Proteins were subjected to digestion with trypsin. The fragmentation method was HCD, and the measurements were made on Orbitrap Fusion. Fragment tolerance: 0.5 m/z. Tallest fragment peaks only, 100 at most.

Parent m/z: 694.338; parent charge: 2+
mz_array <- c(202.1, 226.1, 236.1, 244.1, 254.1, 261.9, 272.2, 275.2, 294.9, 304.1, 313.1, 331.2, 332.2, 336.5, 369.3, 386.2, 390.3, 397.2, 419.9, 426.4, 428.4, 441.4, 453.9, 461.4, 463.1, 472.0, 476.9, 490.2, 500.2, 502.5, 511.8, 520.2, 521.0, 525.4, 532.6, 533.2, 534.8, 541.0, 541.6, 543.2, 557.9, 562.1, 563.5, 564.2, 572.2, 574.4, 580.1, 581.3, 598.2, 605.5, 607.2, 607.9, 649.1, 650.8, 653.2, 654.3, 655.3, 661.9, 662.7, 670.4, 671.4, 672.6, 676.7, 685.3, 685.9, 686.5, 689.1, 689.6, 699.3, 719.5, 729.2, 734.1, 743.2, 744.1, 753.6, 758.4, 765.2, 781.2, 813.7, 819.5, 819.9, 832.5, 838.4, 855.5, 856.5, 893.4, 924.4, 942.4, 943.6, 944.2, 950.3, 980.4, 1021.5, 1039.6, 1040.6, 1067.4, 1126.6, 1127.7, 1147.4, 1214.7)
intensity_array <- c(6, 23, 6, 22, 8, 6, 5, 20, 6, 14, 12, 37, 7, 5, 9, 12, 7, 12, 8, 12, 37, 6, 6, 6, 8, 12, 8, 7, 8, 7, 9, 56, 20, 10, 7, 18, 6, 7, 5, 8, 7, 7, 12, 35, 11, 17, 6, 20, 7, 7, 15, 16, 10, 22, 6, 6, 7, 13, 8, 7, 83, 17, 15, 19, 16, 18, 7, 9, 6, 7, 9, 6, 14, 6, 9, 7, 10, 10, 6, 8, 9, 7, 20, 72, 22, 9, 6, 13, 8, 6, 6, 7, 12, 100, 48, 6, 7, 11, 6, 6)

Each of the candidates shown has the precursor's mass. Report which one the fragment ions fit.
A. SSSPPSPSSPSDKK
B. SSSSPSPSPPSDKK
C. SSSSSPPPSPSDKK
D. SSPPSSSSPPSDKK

Choice B (SSSSPSPSPPSDKK). Matches (b and y ions) = 10 for A, 18 for B, 15 for C and 11 for D.

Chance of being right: 99%
Assignments: b3-H2O 244.1, y2 275.2, b4-H2O 331.2, y3 390.3, y8++ 428.4, y9++ 472.0, y10++ 520.2, b6 533.2, y11++ 564.2, y5 574.4, y12++ 607.2, y13++ 650.8, y6 671.4, y6 iso1 672.6, prec-H2O++ 685.3, b8-H2O 699.3, y7 758.4, y8-NH3 838.4, y8 855.5, y8 iso1 856.5, b10-H2O 893.4, y9-H2O 924.4, y9 942.4, y9 iso1 943.6, b11-H2O 980.4, y10-H2O 1021.5, y10 1039.6, y10 iso1 1040.6, y11 1126.6